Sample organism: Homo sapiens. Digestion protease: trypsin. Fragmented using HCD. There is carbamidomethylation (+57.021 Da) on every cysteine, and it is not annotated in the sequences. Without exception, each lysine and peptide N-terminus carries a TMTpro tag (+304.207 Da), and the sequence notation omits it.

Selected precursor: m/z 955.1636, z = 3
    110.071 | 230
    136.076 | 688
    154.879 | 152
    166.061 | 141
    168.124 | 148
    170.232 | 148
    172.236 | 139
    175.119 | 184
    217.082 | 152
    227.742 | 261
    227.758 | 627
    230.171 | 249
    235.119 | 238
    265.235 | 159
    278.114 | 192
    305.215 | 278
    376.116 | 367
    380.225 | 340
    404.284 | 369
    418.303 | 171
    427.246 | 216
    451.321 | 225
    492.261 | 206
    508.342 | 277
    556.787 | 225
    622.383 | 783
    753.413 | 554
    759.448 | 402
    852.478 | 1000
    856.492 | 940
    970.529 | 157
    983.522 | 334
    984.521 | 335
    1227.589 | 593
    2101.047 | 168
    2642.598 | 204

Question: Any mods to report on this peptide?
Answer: Nope.

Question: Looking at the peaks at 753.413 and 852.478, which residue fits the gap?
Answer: The observed gap, 99.065, agrees with the residue mass of valine (V), 99.068.

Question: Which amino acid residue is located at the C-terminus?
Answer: Lysine, written K.

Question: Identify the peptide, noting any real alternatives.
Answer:
1. VFSDVMEDLYNYINPHNGK | high, 90%

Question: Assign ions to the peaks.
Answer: [(110.071, "imm. H"), (136.076, "imm. Y"), (235.119, "int PH"), (278.114, "int YN"), (305.215, "tag ion"), (376.116, "int MED"), (380.225, "y(4)++"), (404.284, "b(1)"), (451.321, "y(1)"), (508.342, "y(2)"), (622.383, "y(3)"), (753.413, "b(4)"), (759.448, "y(4)"), (852.478, "b(5)"), (856.492, "y(5)"), (970.529, "y(6)"), (983.522, "b(6)"), (984.521, "b(6) isotope"), (1227.589, "b(8)")]

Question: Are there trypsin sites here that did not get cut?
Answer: The peptide contains none.

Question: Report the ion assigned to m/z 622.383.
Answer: Peak m/z 622.383 -> y(3): the last 3 residues (NGK), charge 1+.

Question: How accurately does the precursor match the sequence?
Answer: Calculated m/z: 955.1575; error: +6.4 ppm.